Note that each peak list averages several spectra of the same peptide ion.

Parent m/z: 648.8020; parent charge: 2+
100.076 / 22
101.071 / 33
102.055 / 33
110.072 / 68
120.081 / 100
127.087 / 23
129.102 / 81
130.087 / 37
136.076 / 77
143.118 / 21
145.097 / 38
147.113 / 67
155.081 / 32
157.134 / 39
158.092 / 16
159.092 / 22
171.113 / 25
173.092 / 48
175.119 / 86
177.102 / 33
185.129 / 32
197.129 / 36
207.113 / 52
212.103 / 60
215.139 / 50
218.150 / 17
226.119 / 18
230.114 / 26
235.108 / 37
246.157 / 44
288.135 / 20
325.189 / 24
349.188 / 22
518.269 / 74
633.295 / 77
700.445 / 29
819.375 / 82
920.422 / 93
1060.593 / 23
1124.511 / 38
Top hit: ATGFTWDTQNR
Confidence: confident, 99%
Mods: none; Elemental formula: C56H81N17O19; Share of listed intensity explained: 48%; Bond coverage: 7 of 10; Source protein: Corrinoid adenosyltransferase (btuR, P0A9H5); Protein's organism: Escherichia coli; Order not shown by the fragments: A1-T2, T8-N10
Fragment matches:
100.076 / 22 [unassigned]
101.071 / 33 [Q immonium]
102.055 / 33 [unassigned]
110.072 / 68 [unassigned]
120.081 / 100 [F immonium]
127.087 / 23 [unassigned]
129.102 / 81 [unassigned]
130.087 / 37 [unassigned]
136.076 / 77 [unassigned]
143.118 / 21 [unassigned]
145.097 / 38 [a2+]
147.113 / 67 [unassigned]
155.081 / 32 [b2-H2O+]
157.134 / 39 [unassigned]
158.092 / 16 [y1-NH3+]
159.092 / 22 [W immonium]
171.113 / 25 [unassigned]
173.092 / 48 [b2+]
175.119 / 86 [y1+]
177.102 / 33 [unassigned]
185.129 / 32 [unassigned]
197.129 / 36 [unassigned]
207.113 / 52 [unassigned]
212.103 / 60 [b3-H2O+]
215.139 / 50 [unassigned]
218.150 / 17 [unassigned]
226.119 / 18 [unassigned]
230.114 / 26 [b3+]
235.108 / 37 [unassigned]
246.157 / 44 [unassigned]
288.135 / 20 [internal TW]
325.189 / 24 [unassigned]
349.188 / 22 [unassigned]
518.269 / 74 [y4+]
633.295 / 77 [y5+]
700.445 / 29 [unassigned]
819.375 / 82 [y6+]
920.422 / 93 [y7+]
1060.593 / 23 [unassigned]
1124.511 / 38 [y9+]

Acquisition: The specimen is from Escherichia coli. Precursor fragmentation: HCD.